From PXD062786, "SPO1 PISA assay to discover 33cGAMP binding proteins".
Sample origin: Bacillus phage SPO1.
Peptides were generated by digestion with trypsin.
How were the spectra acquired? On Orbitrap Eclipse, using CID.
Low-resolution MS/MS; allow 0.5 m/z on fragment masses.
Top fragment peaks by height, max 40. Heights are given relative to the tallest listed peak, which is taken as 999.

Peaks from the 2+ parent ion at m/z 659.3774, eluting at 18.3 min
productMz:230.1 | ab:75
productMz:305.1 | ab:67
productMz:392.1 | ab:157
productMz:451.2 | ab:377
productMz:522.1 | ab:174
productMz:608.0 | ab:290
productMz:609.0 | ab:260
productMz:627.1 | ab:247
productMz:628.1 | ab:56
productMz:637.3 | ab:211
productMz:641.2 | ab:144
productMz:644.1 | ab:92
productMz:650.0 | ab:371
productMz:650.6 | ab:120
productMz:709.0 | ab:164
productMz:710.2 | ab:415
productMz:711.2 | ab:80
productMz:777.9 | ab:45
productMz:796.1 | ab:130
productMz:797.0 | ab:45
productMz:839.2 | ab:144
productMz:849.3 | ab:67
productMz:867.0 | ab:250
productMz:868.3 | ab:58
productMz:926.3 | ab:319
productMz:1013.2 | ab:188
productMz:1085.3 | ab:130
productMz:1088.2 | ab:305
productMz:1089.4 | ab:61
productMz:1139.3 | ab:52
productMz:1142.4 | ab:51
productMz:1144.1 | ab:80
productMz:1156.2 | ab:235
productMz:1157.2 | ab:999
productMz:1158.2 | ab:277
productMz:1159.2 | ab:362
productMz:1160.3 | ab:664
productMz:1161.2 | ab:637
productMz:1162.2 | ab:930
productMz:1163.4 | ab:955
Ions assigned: 522.1 (y2), 710.2 (y4), 839.2 (y5), 926.3 (y6), 392.1 (b1), 608.0 (b3), 709.0 (b4), 796.1 (b5), 867.0 (b6), 849.3 (b6-H2O), 451.2 (y1 or a2), 650.0 (precursor-H2O++), 711.2 (y4 13C), 797.0 (b5 13C)
Top candidate: (tmtpro)-SSETSAK(tmtpro), 99%
PTMs: a TMTpro tag on the N-terminus and a TMTpro tag on K7; Calculated monoisotopic mass: 1316.7433 Da; Bond coverage: 6 of 6; Neutral mass: 1316.740 Da; Order not fixed by the main ion series: none